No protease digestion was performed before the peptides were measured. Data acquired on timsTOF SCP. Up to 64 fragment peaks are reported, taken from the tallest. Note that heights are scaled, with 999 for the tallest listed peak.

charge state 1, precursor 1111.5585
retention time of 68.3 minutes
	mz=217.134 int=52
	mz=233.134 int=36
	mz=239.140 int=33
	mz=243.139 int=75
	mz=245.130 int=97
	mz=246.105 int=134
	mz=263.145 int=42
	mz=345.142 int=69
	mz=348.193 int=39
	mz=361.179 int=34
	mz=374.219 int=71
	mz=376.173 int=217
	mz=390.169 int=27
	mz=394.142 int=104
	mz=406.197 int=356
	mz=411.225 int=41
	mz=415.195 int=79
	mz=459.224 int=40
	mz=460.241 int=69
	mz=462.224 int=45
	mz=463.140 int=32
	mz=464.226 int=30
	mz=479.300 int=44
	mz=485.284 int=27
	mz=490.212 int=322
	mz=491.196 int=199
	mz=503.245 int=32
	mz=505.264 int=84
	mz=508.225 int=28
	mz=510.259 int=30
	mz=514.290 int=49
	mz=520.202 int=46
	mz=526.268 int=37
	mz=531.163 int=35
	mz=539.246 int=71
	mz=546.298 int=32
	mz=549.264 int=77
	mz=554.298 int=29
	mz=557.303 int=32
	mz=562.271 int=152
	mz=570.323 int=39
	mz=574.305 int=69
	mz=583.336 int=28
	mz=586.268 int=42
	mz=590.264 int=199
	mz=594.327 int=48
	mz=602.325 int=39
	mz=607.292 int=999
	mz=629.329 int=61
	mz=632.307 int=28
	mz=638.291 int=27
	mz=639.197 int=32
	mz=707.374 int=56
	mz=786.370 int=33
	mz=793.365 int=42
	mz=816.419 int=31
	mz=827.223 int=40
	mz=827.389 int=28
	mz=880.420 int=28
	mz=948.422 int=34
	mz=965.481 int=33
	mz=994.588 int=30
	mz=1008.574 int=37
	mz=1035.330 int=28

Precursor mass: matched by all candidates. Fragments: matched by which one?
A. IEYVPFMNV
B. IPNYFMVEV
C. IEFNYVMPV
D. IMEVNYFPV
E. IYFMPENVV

Answer: A

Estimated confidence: 0.99
What each peak is: 607.292 (y5); 406.197 (b3); 490.212 (internal PFMN); 376.173 (internal PFM); 590.264 (y5-NH3); 505.264 (b4); 243.139 (b2); 602.325 (b5); 880.420 (b7)